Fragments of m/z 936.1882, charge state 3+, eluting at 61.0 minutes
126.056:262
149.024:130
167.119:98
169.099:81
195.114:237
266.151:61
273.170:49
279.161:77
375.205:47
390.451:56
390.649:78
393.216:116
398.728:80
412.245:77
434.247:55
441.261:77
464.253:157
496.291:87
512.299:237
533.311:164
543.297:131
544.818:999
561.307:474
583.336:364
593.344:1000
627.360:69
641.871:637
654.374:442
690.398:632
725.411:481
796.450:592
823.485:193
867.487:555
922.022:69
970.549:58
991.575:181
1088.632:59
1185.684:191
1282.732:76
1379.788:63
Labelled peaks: 593.344 (y13^2+), 544.818 (y12^2+), 641.871 (y14^2+), 690.398 (y15^2+), 796.450 (b9), 867.487 (b10), 725.411 (b8), 561.307 (internal-PPPTPA), 654.374 (b7), 583.336 (b6), 195.114 (internal-PP), 512.299 (b5), 823.485 (y9), 1185.684 (y13), 991.575 (y11), 533.311 (internal-PPAPVA), 464.253 (internal-PPTPA), 393.216 (internal-PPPT), 167.119 (internal-PP-28), 496.291 (y11^2+), 169.099 (internal-AP), 412.245 (y9^2+), 441.261 (b4), 1282.732 (y14), 627.360 (y7), 922.022 (y20^2+), 1379.788 (y15), 266.151 (internal-APP), 1088.632 (y12), 970.549 (y21^2+), 273.170 (b2)
Best candidate: (+144.10)-GAPAAAAAAAPPPTPAPPPPPAPVAAAAPAR [99%]
Mods: an iTRAQ 4-plex tag on the N-terminus
Precursor error: +0.6 ppm
Bond coverage: 16 of 30
Protein match: Sterile alpha motif domain-containing protein 1 (SAMD1, Q6SPF0)
Location: 117-147
Neutral mass: 2805.543 Da
Order not shown by the fragments: G1-A2, P3-A4, P12-A16, P21-A22, P23-V24, A25-R31

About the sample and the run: The analysed material came from Homo sapiens. Conditions of this sample: strain: HCT116; material: cells; health: colorectal cancer; itraq mix: metastatic clone (116, 117) vs non-metastatic parent clone (114, 115). Cleavage enzyme: trypsin. Spectra from LTQ Orbitrap Velos.